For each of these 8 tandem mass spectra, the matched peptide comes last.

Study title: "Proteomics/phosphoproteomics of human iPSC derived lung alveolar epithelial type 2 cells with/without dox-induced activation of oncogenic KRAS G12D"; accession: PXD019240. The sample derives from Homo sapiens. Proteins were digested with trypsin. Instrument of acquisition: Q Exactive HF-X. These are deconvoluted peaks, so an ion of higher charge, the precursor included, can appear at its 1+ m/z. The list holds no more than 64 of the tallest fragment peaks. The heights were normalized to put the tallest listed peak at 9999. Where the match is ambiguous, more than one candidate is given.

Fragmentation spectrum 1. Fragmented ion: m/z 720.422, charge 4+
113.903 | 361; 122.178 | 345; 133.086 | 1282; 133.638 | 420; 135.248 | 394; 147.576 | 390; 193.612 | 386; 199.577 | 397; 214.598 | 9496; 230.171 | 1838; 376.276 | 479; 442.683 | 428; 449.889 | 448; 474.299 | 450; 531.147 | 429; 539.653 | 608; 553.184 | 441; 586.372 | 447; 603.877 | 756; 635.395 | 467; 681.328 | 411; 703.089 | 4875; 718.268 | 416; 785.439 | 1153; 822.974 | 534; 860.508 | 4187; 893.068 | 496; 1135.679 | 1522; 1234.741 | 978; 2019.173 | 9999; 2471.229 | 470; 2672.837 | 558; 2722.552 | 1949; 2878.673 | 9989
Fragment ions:
376.276,y1 +K(+229.16)
635.395,y4 +AST
860.508,y7 +PGA
822.974,y13 2+
474.299,b5 2+
1135.679,b7 +TS
1234.741,b8 +V
2019.173,b14
2878.673,precursor
785.439,int. PGK(+229.16)ASD
230.171,cleaved tag
Interpretation: (+229.16)-SSSK(+229.16)VTSVPGK(+229.16)ASDPGAASTK(+229.16) (fairly confident)
Mods: a TMT 6/10/11-plex tag on the N-terminus, a TMT 6/10/11-plex tag on K4, a TMT 6/10/11-plex tag on K11 and a TMT 6/10/11-plex tag on K21; Theoretical neutral mass: 2877.6583 Da; Measured neutral mass: 2877.659 Da

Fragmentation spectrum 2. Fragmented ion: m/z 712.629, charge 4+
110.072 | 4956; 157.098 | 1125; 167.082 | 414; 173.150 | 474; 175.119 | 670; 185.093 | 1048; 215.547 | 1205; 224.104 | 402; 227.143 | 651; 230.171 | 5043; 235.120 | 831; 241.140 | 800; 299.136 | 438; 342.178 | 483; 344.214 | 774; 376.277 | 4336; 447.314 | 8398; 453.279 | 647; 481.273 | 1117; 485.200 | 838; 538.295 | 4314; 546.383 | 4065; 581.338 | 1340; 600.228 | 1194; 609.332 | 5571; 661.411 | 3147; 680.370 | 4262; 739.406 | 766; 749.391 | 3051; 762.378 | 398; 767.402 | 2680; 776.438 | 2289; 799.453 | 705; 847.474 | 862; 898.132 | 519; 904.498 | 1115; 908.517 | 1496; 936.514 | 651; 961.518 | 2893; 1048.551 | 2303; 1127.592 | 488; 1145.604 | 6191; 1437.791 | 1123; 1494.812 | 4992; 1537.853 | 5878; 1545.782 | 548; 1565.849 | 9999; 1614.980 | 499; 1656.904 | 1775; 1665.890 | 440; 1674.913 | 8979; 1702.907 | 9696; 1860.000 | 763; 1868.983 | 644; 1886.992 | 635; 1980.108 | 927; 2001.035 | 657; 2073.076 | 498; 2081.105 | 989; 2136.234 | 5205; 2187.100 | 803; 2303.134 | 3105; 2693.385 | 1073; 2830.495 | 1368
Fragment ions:
376.277,y1 +K(+229.16)
447.314,y2 +A
546.383,y3 +V
661.411,y4 +D
776.438,y5 +D
847.474,y6 +A
904.498,y7 +G
961.518,y8 +G
1048.551,y9 +S
1145.604,y10 +P
2081.105,y17
344.214,b2 +(+229.16)-GG
481.273,b3 +H
241.140,b3 2+
538.295,b4 +G
609.332,b5 +A
680.370,b6 +A
767.402,b7 +S
1437.791,b11
1494.812,b12 +G
1565.849,b13 +A
1702.907,b14 +H
1886.992,b16 +PS
2001.035,b18 +GG
2187.100,b20 +AD
1127.592,y10-H2O
749.391,b7-H2O
1868.983,b16-H2O
453.279,a3
581.338,a5
739.406,a7
1537.853,a13
1674.913,a14
157.098,int. SP-CO
167.082,int. SP-H2O
185.093,int. SP
235.120,int. HP
299.136,int. PSGG
485.200,int. PSGGAD
799.453,int. PSEK(+229.16)GA
110.072,imm H
230.171,cleaved tag
Interpretation: (+229.16)-GGHGAASPSEK(+229.16)GAHPSGGADDVAK(+229.16) (confident)
Mods: a TMT 6/10/11-plex tag on the N-terminus, a TMT 6/10/11-plex tag on K11 and a TMT 6/10/11-plex tag on K24; Theoretical neutral mass: 2846.4880 Da; Measured neutral mass: 2846.487 Da

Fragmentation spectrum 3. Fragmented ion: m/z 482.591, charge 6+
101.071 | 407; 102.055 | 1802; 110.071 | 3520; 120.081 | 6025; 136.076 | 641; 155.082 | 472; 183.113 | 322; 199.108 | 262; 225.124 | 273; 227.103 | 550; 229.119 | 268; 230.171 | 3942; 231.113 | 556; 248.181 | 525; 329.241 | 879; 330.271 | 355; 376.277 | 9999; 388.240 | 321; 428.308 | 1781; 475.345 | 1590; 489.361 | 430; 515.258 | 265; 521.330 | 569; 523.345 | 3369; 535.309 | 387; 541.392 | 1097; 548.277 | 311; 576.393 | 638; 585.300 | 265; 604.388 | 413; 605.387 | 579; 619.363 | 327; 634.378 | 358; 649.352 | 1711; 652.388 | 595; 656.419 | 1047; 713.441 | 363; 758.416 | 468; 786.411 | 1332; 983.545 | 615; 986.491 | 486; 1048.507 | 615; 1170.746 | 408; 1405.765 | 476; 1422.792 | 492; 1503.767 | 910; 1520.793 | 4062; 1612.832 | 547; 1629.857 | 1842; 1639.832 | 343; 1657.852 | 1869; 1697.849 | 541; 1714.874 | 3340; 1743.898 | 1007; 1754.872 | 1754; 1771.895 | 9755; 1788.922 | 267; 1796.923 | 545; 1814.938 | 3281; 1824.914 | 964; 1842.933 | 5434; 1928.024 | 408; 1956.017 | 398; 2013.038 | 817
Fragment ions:
376.277,y1 +K(+229.16)
523.345,y2 +F
652.388,y3 +E
388.240,b2 +(+229.16)-AS
535.309,b3 +F
649.352,b4 +N
786.411,b5 +H
1048.507,b7 +FD
1405.765,b8 +K(+229.16)
1520.793,b9 +D
1657.852,b10 +H
1714.874,b11 +G
1771.895,b12 +G
1842.933,b13 +A
1956.017,b14 +L
2013.038,b15 +G
634.378,y3-H2O
1503.767,b9-NH3
1639.832,b10-H2O
1697.849,b11-NH3
1754.872,b12-NH3
1824.914,b13-H2O
758.416,a5
1629.857,a10
1743.898,a12
1814.938,a13
1928.024,a14
155.082,int. GP
199.108,int. PE-CO
227.103,int. PE
102.055,imm E
110.071,imm H
120.081,imm F
230.171,cleaved tag
Interpretation: (+229.16)-ASFNHFDK(+229.16)DHGGALGPEEFK(+229.16) (confident)
Mods: a TMT 6/10/11-plex tag on the N-terminus, a TMT 6/10/11-plex tag on K8 and a TMT 6/10/11-plex tag on K20; Theoretical neutral mass: 2889.5018 Da; Measured neutral mass: 2889.502 Da

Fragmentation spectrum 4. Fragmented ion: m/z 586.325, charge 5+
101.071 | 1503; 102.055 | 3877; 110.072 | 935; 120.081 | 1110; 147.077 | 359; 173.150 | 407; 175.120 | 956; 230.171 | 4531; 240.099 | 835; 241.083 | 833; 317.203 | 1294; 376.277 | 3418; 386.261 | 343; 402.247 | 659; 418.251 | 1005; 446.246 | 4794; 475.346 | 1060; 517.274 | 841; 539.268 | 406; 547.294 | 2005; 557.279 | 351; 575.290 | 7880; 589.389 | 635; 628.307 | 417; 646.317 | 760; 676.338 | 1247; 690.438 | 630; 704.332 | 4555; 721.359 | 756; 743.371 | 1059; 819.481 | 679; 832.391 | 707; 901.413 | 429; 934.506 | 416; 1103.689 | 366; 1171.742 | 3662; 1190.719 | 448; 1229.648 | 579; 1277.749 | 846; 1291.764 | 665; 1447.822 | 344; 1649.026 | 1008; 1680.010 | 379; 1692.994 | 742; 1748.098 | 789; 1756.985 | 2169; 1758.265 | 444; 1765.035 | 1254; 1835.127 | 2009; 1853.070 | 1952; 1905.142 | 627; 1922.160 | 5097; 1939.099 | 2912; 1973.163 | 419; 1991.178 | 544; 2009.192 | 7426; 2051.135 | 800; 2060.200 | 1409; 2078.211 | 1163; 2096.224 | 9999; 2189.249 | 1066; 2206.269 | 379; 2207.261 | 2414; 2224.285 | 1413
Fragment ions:
376.277,y1 +K(+229.16)
475.346,y2 +V
589.389,y3 +N
690.438,y4 +T
819.481,y5 +E
934.506,y6 +D
1291.764,y7 +K(+229.16)
1649.026,y8 +K(+229.16)
1748.098,y9 +V
1835.127,y10 +S
1922.160,y11 +S
2009.192,y12 +S
2096.224,y13 +S
2224.285,y14 +Q
317.203,b1 +(+229.16)-S
446.246,b2 +E
575.290,b3 +E
704.332,b4 +E
832.391,b5 +Q
1905.142,y11-NH3
1991.178,y12-H2O
2078.211,y13-H2O
2206.269,y14-H2O
2207.261,y14-NH3
557.279,b3-H2O
901.413,b6-H2O
418.251,a2
547.294,a3
676.338,a4
101.071,imm Q
102.055,imm E
230.171,cleaved tag
Interpretation: (+229.16)-SEEEQSSSSVK(+229.16)K(+229.16)DETNVK(+229.16) (confident)
Mods: a TMT 6/10/11-plex tag on the N-terminus, a TMT 6/10/11-plex tag on K11, a TMT 6/10/11-plex tag on K12 and a TMT 6/10/11-plex tag on K18; Theoretical neutral mass: 2926.5907 Da; Measured neutral mass: 2926.589 Da

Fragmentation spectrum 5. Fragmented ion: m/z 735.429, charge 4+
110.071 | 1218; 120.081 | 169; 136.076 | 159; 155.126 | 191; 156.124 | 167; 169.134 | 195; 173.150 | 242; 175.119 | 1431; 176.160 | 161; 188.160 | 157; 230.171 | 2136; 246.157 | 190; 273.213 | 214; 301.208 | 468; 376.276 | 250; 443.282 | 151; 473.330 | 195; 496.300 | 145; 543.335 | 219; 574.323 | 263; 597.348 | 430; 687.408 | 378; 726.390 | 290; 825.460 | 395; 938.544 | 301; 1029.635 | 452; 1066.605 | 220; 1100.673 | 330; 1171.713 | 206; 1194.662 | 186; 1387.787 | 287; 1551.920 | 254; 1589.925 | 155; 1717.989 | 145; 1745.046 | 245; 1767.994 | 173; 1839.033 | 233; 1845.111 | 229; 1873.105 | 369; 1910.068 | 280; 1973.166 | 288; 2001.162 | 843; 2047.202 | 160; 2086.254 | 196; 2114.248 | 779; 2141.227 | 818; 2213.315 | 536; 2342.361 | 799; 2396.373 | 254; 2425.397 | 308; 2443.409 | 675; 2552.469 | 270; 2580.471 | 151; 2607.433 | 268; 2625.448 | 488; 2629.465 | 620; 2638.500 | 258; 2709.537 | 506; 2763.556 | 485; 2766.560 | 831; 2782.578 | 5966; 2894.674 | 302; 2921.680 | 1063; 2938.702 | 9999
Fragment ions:
175.119,y1 +R
246.157,y2 +A
496.300,y4 +HL
597.348,y5 +T
726.390,y6 +E
825.460,y7 +V
938.544,y8 +L
1066.605,y9 +Q
1194.662,y10 +Q
1551.920,y11 +K(+229.16)
1767.994,y13 +SE
1839.033,y14 +A
1910.068,y15 +A
2396.373,y17 +K(+229.16)E
2638.500,y19 +LE
301.208,b1 +(+229.16)-A
543.335,b3 +LE
1029.635,b5 +K(+229.16)E
1100.673,b6 +A
1171.713,b7 +A
1387.787,b9 +SE
1745.046,b10 +K(+229.16)
1873.105,b11 +Q
2001.162,b12 +Q
2114.248,b13 +L
2213.315,b14 +V
2342.361,b15 +E
2443.409,b16 +T
2580.471,b17 +H
2425.397,b16-H2O
273.213,a1
1845.111,a11
1973.166,a12
2086.254,a13
2552.469,a17
2938.702,precursor
110.071,imm H
230.171,cleaved tag
Interpretation: (+229.16)-ALEK(+229.16)EAASEK(+229.16)QQLVETHLAR (confident)
Mods: a TMT 6/10/11-plex tag on the N-terminus, a TMT 6/10/11-plex tag on K4 and a TMT 6/10/11-plex tag on K10; Theoretical neutral mass: 2937.6856 Da; Measured neutral mass: 2937.687 Da

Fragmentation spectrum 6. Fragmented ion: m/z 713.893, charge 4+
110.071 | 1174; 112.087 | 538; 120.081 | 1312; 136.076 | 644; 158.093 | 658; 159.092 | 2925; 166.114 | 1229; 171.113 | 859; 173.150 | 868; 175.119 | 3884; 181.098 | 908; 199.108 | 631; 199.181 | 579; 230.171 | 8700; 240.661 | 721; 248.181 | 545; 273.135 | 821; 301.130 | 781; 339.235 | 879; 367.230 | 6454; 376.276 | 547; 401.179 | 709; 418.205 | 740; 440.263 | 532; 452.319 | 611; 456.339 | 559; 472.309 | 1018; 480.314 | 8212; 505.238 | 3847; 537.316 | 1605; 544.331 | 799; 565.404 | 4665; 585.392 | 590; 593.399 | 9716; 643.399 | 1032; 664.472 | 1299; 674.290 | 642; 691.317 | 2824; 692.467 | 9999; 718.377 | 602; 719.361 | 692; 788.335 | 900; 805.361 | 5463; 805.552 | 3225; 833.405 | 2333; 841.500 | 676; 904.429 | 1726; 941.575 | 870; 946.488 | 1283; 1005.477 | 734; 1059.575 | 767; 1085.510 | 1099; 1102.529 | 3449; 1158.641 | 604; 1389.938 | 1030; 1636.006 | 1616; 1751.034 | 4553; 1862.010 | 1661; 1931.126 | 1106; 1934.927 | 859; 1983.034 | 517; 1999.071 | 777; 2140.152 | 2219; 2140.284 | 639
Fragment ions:
175.119,y1 +R
418.205,y3 +NE
505.238,y4 +S
691.317,y5 +W
805.361,y6 +N
904.429,y7 +V
1005.477,y8 +T
1102.529,y9 +P
1934.927,y14
367.230,b1 +(+229.16)-H
480.314,b2 +L
240.661,b2 2+
593.399,b3 +I
692.467,b4 +V
805.552,b5 +L
1389.938,b8 +INK(+229.16)
1636.006,b10 +MD
1751.034,b11 +D
158.093,y1-NH3
401.179,y3-NH3
674.290,y5-NH3
788.335,y6-NH3
1085.510,y9-NH3
1931.126,b13-H2O
339.235,a1
452.319,a2
565.404,a3
664.472,a4
171.113,int. PT-CO
181.098,int. PT-H2O
199.108,int. PT
273.135,int. NW-CO
301.130,int. NW
472.309,int. NK(+229.16)
585.392,int. INK(+229.16)
718.377,int. NK(+229.16)MD
719.361,int. K(+229.16)MDD
110.071,imm H
112.087,imm R-NH3
159.092,imm W
230.171,cleaved tag
Interpretation: (+229.16)-HLIVLINK(+229.16)MDDPTVNWSNER (confident)
Mods: a TMT 6/10/11-plex tag on the N-terminus and a TMT 6/10/11-plex tag on K8; Theoretical neutral mass: 2851.5420 Da; Measured neutral mass: 2851.543 Da

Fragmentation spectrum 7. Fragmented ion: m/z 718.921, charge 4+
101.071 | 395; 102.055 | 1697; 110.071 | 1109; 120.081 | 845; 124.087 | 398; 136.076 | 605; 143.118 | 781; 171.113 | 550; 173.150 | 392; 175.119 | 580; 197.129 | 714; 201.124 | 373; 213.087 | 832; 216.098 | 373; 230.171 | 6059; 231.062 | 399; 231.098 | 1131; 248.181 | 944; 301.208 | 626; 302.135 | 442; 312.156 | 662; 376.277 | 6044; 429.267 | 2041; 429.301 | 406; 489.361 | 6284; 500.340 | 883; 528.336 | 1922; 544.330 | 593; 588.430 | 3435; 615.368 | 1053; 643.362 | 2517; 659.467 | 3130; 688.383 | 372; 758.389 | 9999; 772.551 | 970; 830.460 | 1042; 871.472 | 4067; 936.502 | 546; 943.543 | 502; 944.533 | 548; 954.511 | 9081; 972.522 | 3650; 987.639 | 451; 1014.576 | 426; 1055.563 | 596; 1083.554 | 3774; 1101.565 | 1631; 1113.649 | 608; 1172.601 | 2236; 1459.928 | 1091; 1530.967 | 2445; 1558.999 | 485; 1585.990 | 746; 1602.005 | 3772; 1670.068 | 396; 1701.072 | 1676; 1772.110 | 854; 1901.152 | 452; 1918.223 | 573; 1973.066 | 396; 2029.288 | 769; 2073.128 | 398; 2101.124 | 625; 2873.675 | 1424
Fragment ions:
376.277,y1 +K(+229.16)
489.361,y2 +L
588.430,y3 +V
659.467,y4 +A
772.551,y5 +L
987.639,y7 +SQ
1459.928,y9 +K(+229.16)D
1530.967,y10 +A
1602.005,y11 +A
1701.072,y12 +V
1772.110,y13 +A
1901.152,y14 +E
301.208,b1 +(+229.16)-A
429.267,b2 +Q
528.336,b3 +V
643.362,b4 +D
758.389,b5 +D
871.472,b6 +L
972.522,b7 +T
1101.565,b8 +E
1172.601,b9 +A
1973.066,b15
2101.124,b16 +Q
954.511,b7-H2O
1083.554,b8-H2O
500.340,a3
615.368,a4
944.533,a7
2073.128,a16
143.118,int. AV-CO
171.113,int. AV
213.087,int. TE-H2O
216.098,int. SQ
231.062,int. DD
231.098,int. TE
302.135,int. TEA
429.301,int. AK(+229.16)
544.330,int. AK(+229.16)D
688.383,int. K(+229.16)DSQ
101.071,imm Q
102.055,imm E
230.171,cleaved tag
Interpretation: (+229.16)-AQVDDLTEAVAAK(+229.16)DSQLAVLK(+229.16) (confident)
Mods: a TMT 6/10/11-plex tag on the N-terminus, a TMT 6/10/11-plex tag on K13 and a TMT 6/10/11-plex tag on K21; Theoretical neutral mass: 2871.6526 Da; Measured neutral mass: 2871.655 Da

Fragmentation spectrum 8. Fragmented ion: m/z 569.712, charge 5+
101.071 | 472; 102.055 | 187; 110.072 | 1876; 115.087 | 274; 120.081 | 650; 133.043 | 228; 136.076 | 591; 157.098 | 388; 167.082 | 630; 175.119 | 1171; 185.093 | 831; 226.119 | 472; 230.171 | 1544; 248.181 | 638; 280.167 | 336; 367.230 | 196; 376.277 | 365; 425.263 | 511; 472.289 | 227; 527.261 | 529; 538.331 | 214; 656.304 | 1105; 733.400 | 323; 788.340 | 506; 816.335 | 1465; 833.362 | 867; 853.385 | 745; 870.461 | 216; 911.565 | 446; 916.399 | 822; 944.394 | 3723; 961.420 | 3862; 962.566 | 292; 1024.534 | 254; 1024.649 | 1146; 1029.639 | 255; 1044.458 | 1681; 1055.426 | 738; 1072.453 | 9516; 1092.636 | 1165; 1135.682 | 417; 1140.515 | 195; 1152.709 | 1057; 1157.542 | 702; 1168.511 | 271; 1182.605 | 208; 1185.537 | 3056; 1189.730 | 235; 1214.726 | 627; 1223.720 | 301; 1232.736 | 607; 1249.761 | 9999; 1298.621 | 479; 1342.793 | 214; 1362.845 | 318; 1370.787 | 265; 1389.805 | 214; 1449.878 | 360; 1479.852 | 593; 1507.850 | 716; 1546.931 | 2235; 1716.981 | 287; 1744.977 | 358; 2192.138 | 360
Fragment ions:
175.119,y1 +R
425.263,y3 +HL
911.565,y5 +K(+229.16)E
1024.649,y6 +L
1152.709,y7 +Q
1249.761,y8 +P
1362.845,y9 +I
1449.878,y10 +S
1546.931,y11 +P
527.261,b2 +(+229.16)-C(+57.02)H
656.304,b3 +E
816.335,b4 +C(+57.02)
944.394,b5 +Q
1072.453,b6 +Q
1185.537,b7 +L
1298.621,b8 +L
1135.682,y7-NH3
1232.736,y8-NH3
1055.426,b6-NH3
1168.511,b7-NH3
788.340,a4
916.399,a5
1044.458,a6
1157.542,a7
157.098,int. PS-CO
167.082,int. PS-H2O
185.093,int. PS
226.119,int. PQ
962.566,int. PQLK(+229.16)EH
101.071,imm Q
102.055,imm E
110.072,imm H
133.043,imm C(cam)
230.171,cleaved tag
Interpretation: (+229.16)-C(+57.02)HEC(+57.02)QQLLPSIPQLK(+229.16)EHLR (confident)
Mods: a TMT 6/10/11-plex tag on the N-terminus, carbamidomethylation on C1, carbamidomethylation on C4 and a TMT 6/10/11-plex tag on K15; Theoretical neutral mass: 2843.5304 Da; Measured neutral mass: 2843.524 Da